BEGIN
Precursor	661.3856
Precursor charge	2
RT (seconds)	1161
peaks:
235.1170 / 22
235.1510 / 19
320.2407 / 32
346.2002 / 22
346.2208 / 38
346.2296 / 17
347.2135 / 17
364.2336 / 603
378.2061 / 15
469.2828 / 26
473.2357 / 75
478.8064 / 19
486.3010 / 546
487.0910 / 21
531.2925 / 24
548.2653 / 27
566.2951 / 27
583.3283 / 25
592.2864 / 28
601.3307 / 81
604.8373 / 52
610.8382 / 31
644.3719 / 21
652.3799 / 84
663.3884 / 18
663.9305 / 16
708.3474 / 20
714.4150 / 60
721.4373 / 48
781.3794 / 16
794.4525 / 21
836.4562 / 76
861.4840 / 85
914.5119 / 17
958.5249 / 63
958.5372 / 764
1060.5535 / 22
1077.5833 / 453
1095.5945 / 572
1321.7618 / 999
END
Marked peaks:
m/z 486.3010: y4
m/z 601.3307: y5 +D
m/z 714.4150: y6 +I
m/z 861.4840: y7 +F
m/z 958.5372: y8 +P
m/z 1095.5945: y9 +H
m/z 604.8373: y10^2 +I
m/z 364.2336: b3 +LIH
m/z 721.4373: b6 +PFI
m/z 836.4562: b7 +D
m/z 469.2828: y4-NH3
m/z 583.3283: y5-H2O
m/z 1077.5833: y9-H2O
m/z 346.2208: b3-H2O
m/z 652.3799: precursor-H2O^2
m/z 1321.7618: precursor
m/z 235.1170: internal-HP
m/z 473.2357: internal-PFID
Peptide call: LIHPFIDPLTR
Estimated probability: 0.99
Modifications: none; Mass error: +0.9 ppm; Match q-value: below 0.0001; Organism: Saccharomyces cerevisiae; Observed mass: 1320.757 Da; Order not shown by the fragments: P8-R11

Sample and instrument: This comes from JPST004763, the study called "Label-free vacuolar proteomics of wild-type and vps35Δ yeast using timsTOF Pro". The sample is from Saccharomyces cerevisiae. The sample: strain: BY4741; material: isolated vacuoles; genotype: wild type; time: stationary phase. Protease used: trypsin. Tandem mass spectra were obtained on timsTOF Pro.